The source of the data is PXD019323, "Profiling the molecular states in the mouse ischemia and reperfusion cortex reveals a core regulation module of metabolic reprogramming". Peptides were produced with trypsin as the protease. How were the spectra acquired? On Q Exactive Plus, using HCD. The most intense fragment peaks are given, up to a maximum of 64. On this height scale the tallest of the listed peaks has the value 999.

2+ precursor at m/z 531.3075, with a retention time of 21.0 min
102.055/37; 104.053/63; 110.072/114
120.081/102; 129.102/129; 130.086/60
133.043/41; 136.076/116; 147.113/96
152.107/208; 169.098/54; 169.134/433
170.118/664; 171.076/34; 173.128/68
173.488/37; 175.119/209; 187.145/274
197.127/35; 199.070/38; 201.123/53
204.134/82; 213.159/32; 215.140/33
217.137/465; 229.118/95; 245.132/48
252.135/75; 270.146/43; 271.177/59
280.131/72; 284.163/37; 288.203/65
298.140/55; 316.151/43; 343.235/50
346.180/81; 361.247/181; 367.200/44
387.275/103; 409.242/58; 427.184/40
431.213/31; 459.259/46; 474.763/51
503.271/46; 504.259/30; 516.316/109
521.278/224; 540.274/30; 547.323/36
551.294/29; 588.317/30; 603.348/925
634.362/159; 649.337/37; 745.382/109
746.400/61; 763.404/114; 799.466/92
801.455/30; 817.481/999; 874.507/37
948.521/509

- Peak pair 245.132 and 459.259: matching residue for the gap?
  The step is 214.127; lysine (K) with hydroxyisobutyrylation has residue mass 214.132 and matches it.

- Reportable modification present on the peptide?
  Yes, this peptide carries hydroxyisobutyrylation on K3.

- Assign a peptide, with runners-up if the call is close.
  {"IMK[+86.0368]SEVLR": "90%"}

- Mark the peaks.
  817.481: y6, 603.348: y5, 948.521: y7, 217.137: a2, 175.119: y1, 516.316: y4, 387.275: y3, 229.118: int(EV), 799.466: y6-H2O, 346.180: int(MK[+86.0368]), 288.203: y2, 104.053: imm(M), 271.177: y2-NH3, 409.242: y6^2+, 298.140: int(SEV-H2O), 201.123: int(EV-CO), 474.763: y7^2+, 245.132: b2, 459.259: b3, 316.151: int(SEV), 102.055: imm(E), 213.159: int(VL), 431.213: int(K[+86.0368]SE)

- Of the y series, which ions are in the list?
  y1, y2, y3, y4, y5, y6 and y7.

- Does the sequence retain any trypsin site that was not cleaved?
  No missed sites.

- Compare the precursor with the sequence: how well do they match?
  With a calculated m/z of 531.3048, the error comes to +5.1 ppm.

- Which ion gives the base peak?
  The m/z 817.481 peak is y6, meaning the last 6 residues (KSEVLR), charge 1+.